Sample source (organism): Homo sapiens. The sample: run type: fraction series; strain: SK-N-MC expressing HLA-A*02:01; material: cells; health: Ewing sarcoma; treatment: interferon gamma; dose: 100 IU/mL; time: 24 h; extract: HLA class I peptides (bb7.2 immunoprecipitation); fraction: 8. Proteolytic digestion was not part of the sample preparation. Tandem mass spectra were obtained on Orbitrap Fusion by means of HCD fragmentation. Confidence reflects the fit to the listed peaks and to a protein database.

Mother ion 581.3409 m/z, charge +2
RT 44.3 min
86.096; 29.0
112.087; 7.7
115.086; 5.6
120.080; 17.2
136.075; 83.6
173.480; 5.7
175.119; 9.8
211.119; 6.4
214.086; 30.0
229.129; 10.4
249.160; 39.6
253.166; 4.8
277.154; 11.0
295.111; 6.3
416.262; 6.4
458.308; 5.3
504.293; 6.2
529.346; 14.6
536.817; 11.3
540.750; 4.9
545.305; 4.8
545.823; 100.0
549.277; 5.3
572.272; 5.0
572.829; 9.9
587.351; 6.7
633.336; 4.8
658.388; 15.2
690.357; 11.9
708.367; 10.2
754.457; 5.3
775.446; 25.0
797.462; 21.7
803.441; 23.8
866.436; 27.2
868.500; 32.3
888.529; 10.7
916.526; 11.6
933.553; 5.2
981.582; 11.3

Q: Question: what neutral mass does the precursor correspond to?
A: That works out to 1160.667 Da: (m/z − 1.00728) × 2.

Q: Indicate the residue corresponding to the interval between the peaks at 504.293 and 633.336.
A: That is a gap of 129.043, so it matches glutamate (E) (residue mass 129.043).

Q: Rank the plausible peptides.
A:
1. YLAREGLIRA (almost certain, 99%)

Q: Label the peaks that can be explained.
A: 86.10 [L/I immonium], 112.09 [R-NH3 immonium], 136.08 [Y immonium], 229.13 [y2-NH3], 249.16 [a2], 277.15 [b2], 504.29 [b4], 529.35 [y5], 536.82 [b9²⁺], 572.83 [precursor-NH3²⁺], 633.34 [b5], 658.39 [y6], 690.36 [b6], 775.45 [a7], 797.46 [y7-NH3], 803.44 [b7], 868.50 [y8-NH3], 888.53 [a8], 916.53 [b8], 981.58 [y9-NH3]
Another precursor seems to contribute: FM(+15.99)SAYEQRI (2+, m/z 580.77): 295.11 [b2], 416.26 [y3], 545.31 [y4], 708.37 [y5], 866.44 [y7]